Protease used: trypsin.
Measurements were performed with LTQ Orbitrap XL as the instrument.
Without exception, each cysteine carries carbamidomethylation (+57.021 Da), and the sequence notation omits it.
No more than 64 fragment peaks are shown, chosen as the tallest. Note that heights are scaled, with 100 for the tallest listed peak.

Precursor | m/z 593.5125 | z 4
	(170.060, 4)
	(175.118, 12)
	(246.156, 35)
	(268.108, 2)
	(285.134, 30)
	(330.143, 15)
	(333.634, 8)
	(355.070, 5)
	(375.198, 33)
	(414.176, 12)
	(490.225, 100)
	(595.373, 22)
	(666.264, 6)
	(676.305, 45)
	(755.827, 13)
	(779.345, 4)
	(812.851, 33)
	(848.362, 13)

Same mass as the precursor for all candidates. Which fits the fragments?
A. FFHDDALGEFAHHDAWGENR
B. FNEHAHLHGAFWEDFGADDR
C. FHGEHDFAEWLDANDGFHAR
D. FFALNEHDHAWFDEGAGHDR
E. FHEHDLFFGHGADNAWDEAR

Answer: E, FHEHDLFFGHGADNAWDEAR. Matched b and y ions: 2 for A, 1 for B, 3 for C, 1 for D and 13 for E.

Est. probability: 99%
Explained peaks: 490.225 -> y4, 676.305 -> y5, 246.156 -> y2, 812.851 -> b14^2, 375.198 -> y3, 285.134 -> b2, 330.143 -> y5-NH3^2, 848.362 -> b15^2, 755.827 -> b13^2, 175.118 -> y1, 414.176 -> b3, 333.634 -> b5^2, 666.264 -> b5, 779.345 -> b6